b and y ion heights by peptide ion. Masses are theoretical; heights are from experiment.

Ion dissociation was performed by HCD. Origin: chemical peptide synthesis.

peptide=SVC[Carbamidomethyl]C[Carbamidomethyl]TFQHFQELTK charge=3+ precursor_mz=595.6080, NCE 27
147.113: 4 y1+ / 187.108: 13 b2+ / 248.160: 5 y2+ /
347.138: 1 b3+ / 361.245: 3 y3+ / 451.740: 1 y7++ /
589.304: 4 y9++ / 618.346: 1 y5+ / 639.828: 8 y10++ /
719.843: 23 y11++ / 765.414: 4 y6+ / 799.858: 100 y12++ /
902.473: 5 y7+ / 1030.532: 1 y8+ / 1177.600: 3 y9+ /
1278.648: 3 y10+

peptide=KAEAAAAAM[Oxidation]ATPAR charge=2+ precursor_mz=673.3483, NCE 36
175.119: 41 y1+ / 200.139: 43 b2+ / 329.182: 41 b3+ /
343.209: 61 y3+ / 400.219: 59 b4+ / 444.257: 37 y4+ /
471.256: 54 b5+ / 515.294: 43 y5+ / 542.293: 43 b6+ /
613.330: 26 b7+ / 662.329: 26 y6+ / 684.367: 20 b8+ /
733.366: 46 y7+ / 804.403: 87 y8+ / 875.440: 100 y9+ /
946.477: 78 y10+ / 1017.515: 67 y11+ / 1146.557: 65 y12+ /
1217.594: 46 y13+

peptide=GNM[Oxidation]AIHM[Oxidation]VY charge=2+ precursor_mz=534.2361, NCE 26
172.072: 28 b2+ / 182.081: 100 y1+ / 281.150: 10 y2+ /
319.107: 36 b3+ / 320.647: 2 b6++ / 390.144: 26 b4+ /
394.165: 29 b7++ / 428.185: 13 y3+ / 443.699: 30 b8++ /
448.704: 27 y7++ / 503.228: 16 b5+ / 505.725: 7 y8++ /
565.244: 71 y4+ / 640.287: 7 b6+ / 678.328: 29 y5+ /
749.365: 49 y6+ / 787.323: 27 b7+ / 886.391: 67 b8+ /
896.400: 33 y7+

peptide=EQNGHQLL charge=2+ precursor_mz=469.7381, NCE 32
132.102: 100 y1+ / 245.186: 16 y2+ / 258.108: 17 b2+ /
347.649: 8 b6++ / 373.245: 8 y3+ / 510.303: 19 y4+ /
566.232: 23 b5+ / 567.325: 17 y5+ / 681.368: 44 y6+ /
694.290: 30 b6+ / 807.374: 11 b7+

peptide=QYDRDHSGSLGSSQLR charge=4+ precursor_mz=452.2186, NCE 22
175.119: 10 y1+ / 208.634: 3 y3++ / 252.150: 18 y4++ /
288.203: 51 y2+ / 295.666: 11 y5++ / 324.177: 2 y6++ /
349.481: 3 b9+++ / 387.176: 1 b10+++ / 406.183: 12 b11+++ /
408.175: 4 b6++ / 416.262: 61 y3+ / 435.194: 9 b12+++ /
464.204: 3 b13+++ / 480.202: 6 b8++ / 503.294: 60 y4+ /
523.718: 79 b9++ / 563.257: 2 b4+ / 564.791: 1 y11++ /
580.260: 26 b10++ / 590.326: 23 y5+ / 608.771: 100 b11++ /
647.347: 22 y6+ / 652.287: 27 b12++ / 678.284: 10 b5+ /
695.803: 4 b13++ / 759.832: 2 b14++ / 815.343: 1 b6+

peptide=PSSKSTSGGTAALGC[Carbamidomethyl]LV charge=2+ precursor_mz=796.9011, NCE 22
185.092: 4 b2+ / 231.170: 26 y2+ / 272.124: 3 b3+ /
391.201: 21 y3+ / 400.219: 15 b4+ / 448.222: 27 y4+ /
481.233: 2 b11++ / 487.251: 5 b5+ / 516.751: 11 b12++ /
561.307: 32 y5+ / 573.293: 18 b13++ / 588.299: 10 b6+ /
601.804: 7 b14++ / 632.344: 24 y6+ / 675.331: 16 b7+ /
681.820: 71 b15++ / 703.381: 11 y7+ / 704.859: 10 y15++ /
732.352: 6 b8+ / 738.362: 100 b16++ / 748.375: 4 y16++ /
789.374: 8 b9+ / 890.421: 12 b10+ / 918.471: 8 y10+ /
961.458: 21 b11+ / 1005.503: 7 y11+ / 1032.496: 36 b12+ /
1145.580: 46 b13+ / 1193.583: 3 y13+ / 1202.601: 14 b14+ /
1362.632: 9 b15+ / 1408.710: 3 y15+ / 1495.742: 2 y16+